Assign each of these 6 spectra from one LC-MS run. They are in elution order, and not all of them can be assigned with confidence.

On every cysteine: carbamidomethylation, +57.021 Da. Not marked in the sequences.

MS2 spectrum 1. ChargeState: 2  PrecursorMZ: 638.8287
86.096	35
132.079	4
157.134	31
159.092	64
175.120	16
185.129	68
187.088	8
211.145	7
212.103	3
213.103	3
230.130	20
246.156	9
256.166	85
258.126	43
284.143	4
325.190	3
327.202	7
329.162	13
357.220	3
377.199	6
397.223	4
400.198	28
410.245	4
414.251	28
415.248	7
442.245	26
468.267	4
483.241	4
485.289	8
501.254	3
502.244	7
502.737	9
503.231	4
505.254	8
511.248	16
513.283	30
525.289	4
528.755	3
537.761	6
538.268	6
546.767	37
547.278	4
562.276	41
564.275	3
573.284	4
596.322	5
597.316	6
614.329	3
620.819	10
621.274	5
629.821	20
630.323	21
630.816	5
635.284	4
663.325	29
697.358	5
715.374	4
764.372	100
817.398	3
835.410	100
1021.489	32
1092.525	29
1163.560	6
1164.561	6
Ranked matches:
- IAAWATTGQMAR [75%]
Explained peaks: immonium L/I at 86.096, a2 at 157.134, immonium W at 159.092, y1 at 175.120, b2 at 185.129, int(AW-CO) at 230.130, y2 at 246.156, b3 at 256.166, int(AW) at 258.126, int(AAW) at 329.162, y3 at 377.199, int(AAWA) at 400.198, a4 at 414.251, b4 at 442.245, a5 at 485.289, y9-H2O^2 at 502.244, y9-NH3^2 at 502.737, y4 at 505.254, y9^2 at 511.248, b5 at 513.283, y10-H2O^2 at 537.761, y10-H2O^2+i at 538.268, y10^2 at 546.767, y5 at 562.276, y11-H2O^2 at 573.284, b6-H2O at 596.322, b6 at 614.329, p-H2O^2 at 629.821, p-H2O^2+i at 630.323, y6 at 663.325, b7 at 715.374, y7 at 764.372, y8-H2O at 817.398, y8 at 835.410, y9 at 1021.489, y10 at 1092.525, y11 at 1163.560, y11+i at 1164.561

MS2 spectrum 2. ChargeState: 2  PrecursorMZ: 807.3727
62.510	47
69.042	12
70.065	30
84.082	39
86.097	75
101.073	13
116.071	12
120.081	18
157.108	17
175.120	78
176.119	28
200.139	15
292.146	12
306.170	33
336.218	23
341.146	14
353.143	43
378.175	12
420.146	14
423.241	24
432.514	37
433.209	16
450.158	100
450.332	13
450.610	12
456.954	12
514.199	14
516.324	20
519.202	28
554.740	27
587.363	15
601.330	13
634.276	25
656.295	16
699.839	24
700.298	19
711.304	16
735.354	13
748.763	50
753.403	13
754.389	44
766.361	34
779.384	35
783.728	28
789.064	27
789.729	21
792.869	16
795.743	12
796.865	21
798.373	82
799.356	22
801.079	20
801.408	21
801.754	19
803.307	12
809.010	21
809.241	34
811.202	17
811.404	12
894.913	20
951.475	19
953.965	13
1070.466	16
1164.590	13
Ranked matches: no peptide assigned

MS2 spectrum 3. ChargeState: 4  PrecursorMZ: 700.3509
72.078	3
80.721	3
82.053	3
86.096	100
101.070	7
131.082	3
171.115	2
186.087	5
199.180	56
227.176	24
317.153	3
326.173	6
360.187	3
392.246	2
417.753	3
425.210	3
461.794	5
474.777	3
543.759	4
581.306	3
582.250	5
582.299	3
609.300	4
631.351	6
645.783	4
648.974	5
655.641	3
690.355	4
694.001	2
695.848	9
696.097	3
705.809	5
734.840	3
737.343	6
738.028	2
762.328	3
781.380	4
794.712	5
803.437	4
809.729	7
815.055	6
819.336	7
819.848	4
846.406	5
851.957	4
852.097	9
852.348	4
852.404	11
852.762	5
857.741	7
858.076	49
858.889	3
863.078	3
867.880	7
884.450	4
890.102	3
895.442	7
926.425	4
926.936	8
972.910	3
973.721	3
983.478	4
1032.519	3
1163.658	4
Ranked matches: unidentified

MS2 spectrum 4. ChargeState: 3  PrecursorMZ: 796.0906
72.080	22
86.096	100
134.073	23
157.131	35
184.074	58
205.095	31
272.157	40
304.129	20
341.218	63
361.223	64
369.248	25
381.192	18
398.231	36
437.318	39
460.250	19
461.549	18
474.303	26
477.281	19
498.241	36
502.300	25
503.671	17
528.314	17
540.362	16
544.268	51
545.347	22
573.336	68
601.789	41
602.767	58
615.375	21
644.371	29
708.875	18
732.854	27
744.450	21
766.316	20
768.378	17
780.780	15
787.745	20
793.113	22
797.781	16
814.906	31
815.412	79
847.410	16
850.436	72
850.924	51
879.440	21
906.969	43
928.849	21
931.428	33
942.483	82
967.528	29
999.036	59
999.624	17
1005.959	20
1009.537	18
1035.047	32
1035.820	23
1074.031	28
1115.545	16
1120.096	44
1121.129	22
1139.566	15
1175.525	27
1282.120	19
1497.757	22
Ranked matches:
- FGLALAIAGGVVNSALYNVDAGHR picked at isotope +1 [90%]
Monoisotopic mass: 2384.2601 Da | Organism: Equus caballus
Explained peaks: immonium V at 72.080, immonium L/I at 86.096, b2 at 205.095, int(SAL) at 272.157, int(LALA) at 369.248, a5 at 474.303, b5 at 502.300, b6 at 573.336, y11^2 at 601.789, y7 at 768.378, y16^2 at 814.906, y16^2+i at 815.412, y17^2 at 850.436, y18^2 at 906.969, y8 at 931.428, y19^2 at 942.483, y20^2 at 999.036, y10 at 1115.545, y14-NH3 at 1497.757

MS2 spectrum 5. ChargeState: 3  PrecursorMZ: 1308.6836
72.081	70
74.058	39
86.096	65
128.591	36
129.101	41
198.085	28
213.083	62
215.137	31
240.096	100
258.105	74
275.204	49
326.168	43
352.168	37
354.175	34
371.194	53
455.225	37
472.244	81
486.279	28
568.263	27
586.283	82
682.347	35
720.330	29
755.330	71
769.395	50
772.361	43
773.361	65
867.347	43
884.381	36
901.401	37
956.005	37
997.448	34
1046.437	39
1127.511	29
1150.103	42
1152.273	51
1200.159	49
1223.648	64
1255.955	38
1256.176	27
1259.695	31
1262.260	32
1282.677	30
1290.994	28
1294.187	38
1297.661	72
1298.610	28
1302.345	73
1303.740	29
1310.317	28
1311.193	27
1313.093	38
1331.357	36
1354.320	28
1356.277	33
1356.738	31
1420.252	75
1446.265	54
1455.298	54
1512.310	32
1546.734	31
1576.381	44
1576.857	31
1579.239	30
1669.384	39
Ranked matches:
- QELTNWEIAQTVLVALHSSSPTQ(+0.98)EVMEEATLIVKK [60%]
- QELTNWEIAQ(+0.98)TVLVALHSSSPTQEVMEEATLIVKK [5%]
The fragments leave the site open.
Explained peaks for the leading candidate: immonium V at 72.081, immonium L/I at 86.096, y1-H2O at 129.101, b2-H2O at 240.096, b2 at 258.105, y2 at 275.204, b3 at 371.194, b4 at 472.244, b5-H2O at 568.263, b5 at 586.283, b6-NH3 at 755.330, b6 at 772.361, b7-NH3 at 884.381, b7 at 901.401, b8-NH3 at 997.448, y21^2 at 1150.103, y23^2 at 1256.176, y26^2 at 1420.252, y28^2 at 1512.310, y29^2 at 1576.857

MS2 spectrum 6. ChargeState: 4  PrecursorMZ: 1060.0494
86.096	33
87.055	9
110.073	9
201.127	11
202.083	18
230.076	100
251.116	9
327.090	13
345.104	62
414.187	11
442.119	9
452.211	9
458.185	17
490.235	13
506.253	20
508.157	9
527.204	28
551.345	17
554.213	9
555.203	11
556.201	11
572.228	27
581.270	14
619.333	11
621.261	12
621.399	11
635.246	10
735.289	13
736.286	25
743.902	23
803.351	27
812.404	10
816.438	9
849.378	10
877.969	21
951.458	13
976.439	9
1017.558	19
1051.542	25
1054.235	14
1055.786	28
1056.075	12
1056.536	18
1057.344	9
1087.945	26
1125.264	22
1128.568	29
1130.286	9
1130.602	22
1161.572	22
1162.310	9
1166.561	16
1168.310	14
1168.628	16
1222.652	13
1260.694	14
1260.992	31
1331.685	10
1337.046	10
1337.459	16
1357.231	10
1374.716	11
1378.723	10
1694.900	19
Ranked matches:
- NDDLNYIQTLLTVSLTLHLLQADEHTLPIAADLMTSSR picked at isotope +1 [60%]
- NDDLNYIQTLLTVSLTLHLLQ(+0.98)ADEHTLPIAADLMTSSR [15%]
Explained peaks for the leading candidate: immonium L/I at 86.096, a1 at 87.055, immonium H at 110.073, a2 at 202.083, b2 at 230.076, b3-H2O at 327.090, b3 at 345.104, b4 at 458.185, b5-H2O at 554.213, b5-NH3 at 555.203, b5-NH3+i at 556.201, b5 at 572.228, y5 at 581.270, b6 at 735.289, b6+i at 736.286, y15-H2O^2 at 812.404, y9 at 951.458, b8 at 976.439, y31^3 at 1130.286, y11 at 1161.572, y37^3 at 1374.716, y31^2 at 1694.900

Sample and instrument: The protease used was trypsin. Which fragmentation method? CID.